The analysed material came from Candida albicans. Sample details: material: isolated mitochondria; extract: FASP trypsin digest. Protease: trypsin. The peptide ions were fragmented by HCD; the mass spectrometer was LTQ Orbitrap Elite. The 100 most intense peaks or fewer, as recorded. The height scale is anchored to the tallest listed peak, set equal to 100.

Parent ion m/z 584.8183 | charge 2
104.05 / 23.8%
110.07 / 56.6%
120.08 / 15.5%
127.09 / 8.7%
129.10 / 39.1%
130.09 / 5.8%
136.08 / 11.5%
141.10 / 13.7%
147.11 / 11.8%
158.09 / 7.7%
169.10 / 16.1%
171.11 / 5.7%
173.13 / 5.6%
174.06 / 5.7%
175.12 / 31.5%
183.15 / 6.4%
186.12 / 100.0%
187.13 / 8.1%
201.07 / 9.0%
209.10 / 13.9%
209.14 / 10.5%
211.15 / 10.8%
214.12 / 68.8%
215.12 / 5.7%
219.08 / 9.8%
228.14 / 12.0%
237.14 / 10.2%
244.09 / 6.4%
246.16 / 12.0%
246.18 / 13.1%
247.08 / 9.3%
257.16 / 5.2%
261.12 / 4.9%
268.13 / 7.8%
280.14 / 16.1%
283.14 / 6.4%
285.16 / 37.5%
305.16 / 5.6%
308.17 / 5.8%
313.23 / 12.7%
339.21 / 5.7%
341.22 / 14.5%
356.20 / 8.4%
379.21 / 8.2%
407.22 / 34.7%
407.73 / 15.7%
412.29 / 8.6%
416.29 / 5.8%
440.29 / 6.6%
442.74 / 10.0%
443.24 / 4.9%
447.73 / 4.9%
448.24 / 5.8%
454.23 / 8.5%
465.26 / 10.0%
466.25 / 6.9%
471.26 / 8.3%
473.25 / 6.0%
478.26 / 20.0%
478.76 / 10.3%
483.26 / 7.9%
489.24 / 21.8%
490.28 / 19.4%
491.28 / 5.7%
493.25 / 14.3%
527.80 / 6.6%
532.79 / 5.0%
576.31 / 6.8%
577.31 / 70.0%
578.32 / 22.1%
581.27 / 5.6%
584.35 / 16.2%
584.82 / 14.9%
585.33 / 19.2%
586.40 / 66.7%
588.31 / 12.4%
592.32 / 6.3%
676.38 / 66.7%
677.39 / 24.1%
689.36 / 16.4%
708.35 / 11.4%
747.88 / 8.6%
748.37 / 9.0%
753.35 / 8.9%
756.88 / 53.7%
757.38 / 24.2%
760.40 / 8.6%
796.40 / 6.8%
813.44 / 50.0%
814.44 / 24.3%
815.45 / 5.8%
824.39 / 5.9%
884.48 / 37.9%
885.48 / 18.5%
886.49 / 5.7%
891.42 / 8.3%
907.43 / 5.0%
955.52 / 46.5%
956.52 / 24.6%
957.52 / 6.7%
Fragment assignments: 175.12 y1 +R, 490.28 y4 +PAF, 577.31 y5 +S, 676.38 y6 +V, 813.44 y7 +H, 407.22 y7++, 884.48 y8 +A, 442.74 y8++, 955.52 y9 +A, 478.26 y9++, 527.80 y10++ +V, 214.12 b2 +NV, 285.16 b3 +A, 356.20 b4 +A, 493.25 b5 +H, 592.32 b6 +V, 158.09 y1-NH3, 305.16 y2-NH3, 473.25 y4-NH3, 268.13 b3-NH3, 489.24 b10-NH3++, 186.12 a2, 257.16 a3, 465.26 a5, 576.31 p-NH3++, 584.82 p++, 141.10 internal-PA-CO, 169.10 internal-PA, 171.11 internal-VA, 209.10 internal-AH, 209.14 internal-HV-CO, 237.14 internal-HV, 280.14 internal-AAH, 308.17 internal-AHV, 379.21 internal-VAAH, 110.07 imm H, 120.08 imm F, 187.13 a2 isotope, 215.12 b2 isotope, 407.73 y7++ isotope, 443.24 y8++ isotope, 478.76 y9++ isotope, 491.28 y4 isotope, 578.32 y5 isotope, 585.33 p++ isotope, 677.39 y6 isotope, 814.44 y7 isotope, 815.45 y7 2nd isotope, 885.48 y8 isotope, 886.49 y8 2nd isotope, 956.52 y9 isotope, 957.52 y9 2nd isotope
Proposed peptide: NVAAHVSPAFR
Confidence in the match: very high, 99%
Modifications: none | Mass error: +6.1 ppm | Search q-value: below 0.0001 | Stretches of unproven order: P8-F10